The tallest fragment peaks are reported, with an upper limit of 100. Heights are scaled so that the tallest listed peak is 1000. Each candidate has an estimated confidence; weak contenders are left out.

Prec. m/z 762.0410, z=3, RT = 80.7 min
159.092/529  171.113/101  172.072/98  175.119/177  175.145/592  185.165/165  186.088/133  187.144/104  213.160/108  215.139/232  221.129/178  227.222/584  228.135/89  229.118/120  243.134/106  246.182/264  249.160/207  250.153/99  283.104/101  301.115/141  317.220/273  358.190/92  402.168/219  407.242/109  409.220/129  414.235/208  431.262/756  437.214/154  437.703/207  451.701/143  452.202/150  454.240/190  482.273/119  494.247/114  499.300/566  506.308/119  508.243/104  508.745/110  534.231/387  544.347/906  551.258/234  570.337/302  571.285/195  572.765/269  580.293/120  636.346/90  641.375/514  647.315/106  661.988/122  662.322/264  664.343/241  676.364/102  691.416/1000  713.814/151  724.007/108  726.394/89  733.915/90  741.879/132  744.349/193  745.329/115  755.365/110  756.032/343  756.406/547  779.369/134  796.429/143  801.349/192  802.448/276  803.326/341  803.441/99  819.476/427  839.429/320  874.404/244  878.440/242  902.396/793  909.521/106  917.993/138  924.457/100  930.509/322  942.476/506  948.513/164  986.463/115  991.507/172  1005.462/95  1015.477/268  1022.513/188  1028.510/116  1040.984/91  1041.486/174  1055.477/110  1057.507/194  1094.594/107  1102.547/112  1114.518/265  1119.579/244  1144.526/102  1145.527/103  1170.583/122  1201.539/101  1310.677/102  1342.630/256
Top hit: ITDVTHSTMQLDWDAAPGAVR (confidence 99%)
Theoretical neutral mass: 2283.0954 Da
Bond coverage: 10 of 20
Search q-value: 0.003
Taxon: Danio rerio
Observed mass: 2283.101 Da
Residues the ladder does not order: I1-T2, D3-M9, P17-V20
Identified fragments:
m/z 175.119: y1
m/z 499.300: y5
m/z 250.153: y5++
m/z 570.337: y6
m/z 641.375: y7
m/z 756.406: y8
m/z 942.476: y9
m/z 1057.507: y10
m/z 1170.583: y11
m/z 215.139: b2
m/z 986.463: b9
m/z 1114.518: b10
m/z 1342.630: b12
m/z 482.273: y5-NH3
m/z 187.144: a2
m/z 756.032: precursor-H2O+++
m/z 228.135: int GAV
m/z 159.092: Imm-W

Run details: Organism of origin: Danio rerio. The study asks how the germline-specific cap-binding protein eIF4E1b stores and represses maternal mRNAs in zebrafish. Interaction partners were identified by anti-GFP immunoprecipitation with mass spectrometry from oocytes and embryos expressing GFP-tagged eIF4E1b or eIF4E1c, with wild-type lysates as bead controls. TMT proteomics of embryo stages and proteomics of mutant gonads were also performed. The digesting enzyme was trypsin. Fragment ions were generated by HCD.